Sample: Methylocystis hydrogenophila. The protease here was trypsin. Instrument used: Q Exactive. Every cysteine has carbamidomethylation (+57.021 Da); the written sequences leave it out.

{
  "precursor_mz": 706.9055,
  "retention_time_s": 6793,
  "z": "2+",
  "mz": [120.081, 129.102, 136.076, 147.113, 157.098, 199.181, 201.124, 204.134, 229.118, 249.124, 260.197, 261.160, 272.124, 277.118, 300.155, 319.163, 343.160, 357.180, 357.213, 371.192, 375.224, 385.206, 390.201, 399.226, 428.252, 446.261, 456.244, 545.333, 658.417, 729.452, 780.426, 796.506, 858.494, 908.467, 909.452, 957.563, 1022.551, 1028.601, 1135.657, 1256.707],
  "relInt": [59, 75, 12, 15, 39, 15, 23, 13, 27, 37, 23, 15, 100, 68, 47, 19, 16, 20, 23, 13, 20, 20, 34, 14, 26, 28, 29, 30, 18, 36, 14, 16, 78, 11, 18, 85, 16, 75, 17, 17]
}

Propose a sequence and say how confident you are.
GVDLAVEAIVADLK [99%]

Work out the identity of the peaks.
{"a_2": 129.102, "y_1": 147.113, "b_2": 157.098, "internal DL-CO": 201.124, "internal DL": 229.118, "y_2": 260.197, "b_3": 272.124, "internal DLA": 300.155, "y_3-H2O": 357.213, "internal AVEA": 371.192, "y_3": 375.224, "b_4": 385.206, "internal VDLA": 399.226, "y_4-H2O": 428.252, "y_4": 446.261, "b_5": 456.244, "y_5": 545.333, "y_6": 658.417, "y_7": 729.452, "y_8": 858.494, "y_9": 957.563, "y_10": 1028.601, "y_12": 1256.707}

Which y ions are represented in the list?
y1, y2, y3, y4, y5, y6, y7, y8, y9, y10 and y12.